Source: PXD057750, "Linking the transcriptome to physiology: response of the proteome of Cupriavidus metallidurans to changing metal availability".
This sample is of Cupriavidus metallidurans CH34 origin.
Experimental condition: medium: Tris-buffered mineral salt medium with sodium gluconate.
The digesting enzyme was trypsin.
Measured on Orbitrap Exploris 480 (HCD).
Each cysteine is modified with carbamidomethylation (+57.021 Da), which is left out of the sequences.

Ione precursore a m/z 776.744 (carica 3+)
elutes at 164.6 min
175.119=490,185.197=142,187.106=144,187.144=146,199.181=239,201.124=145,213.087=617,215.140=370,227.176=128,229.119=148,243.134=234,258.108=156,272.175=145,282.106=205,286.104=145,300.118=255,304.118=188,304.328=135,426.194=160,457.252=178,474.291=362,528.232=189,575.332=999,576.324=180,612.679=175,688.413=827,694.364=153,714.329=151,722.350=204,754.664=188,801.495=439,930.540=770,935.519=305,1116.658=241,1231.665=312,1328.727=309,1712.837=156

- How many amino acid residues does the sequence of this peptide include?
  21 residues.

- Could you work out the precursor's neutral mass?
  2327.210 Da [(m/z − 1.00728) × 3].

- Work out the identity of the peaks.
  175.12	y1
187.11	SV internal
187.14	TL-CO internal
199.18	IL-CO internal
201.12	DI-CO internal
213.09	PD internal
215.14	TL internal
227.18	IL internal
229.12	DI internal
243.13	EL internal
282.11	PDS-H2O internal
286.10	b3-H2O
300.12	PDS internal
304.12	b3
457.25	y3-NH3
474.29	y3
528.23	PDSVE internal
575.33	y4
688.41	y5
801.50	y6
930.54	y7
1116.66	y9
1231.67	y10
1328.73	y11

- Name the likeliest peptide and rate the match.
  SDTLNDILGAPDSVELITWLR [secure, 99%]

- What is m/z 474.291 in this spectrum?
  m/z 474.291 is labelled y3, which refers to the last 3 residues (WLR), charge 1+.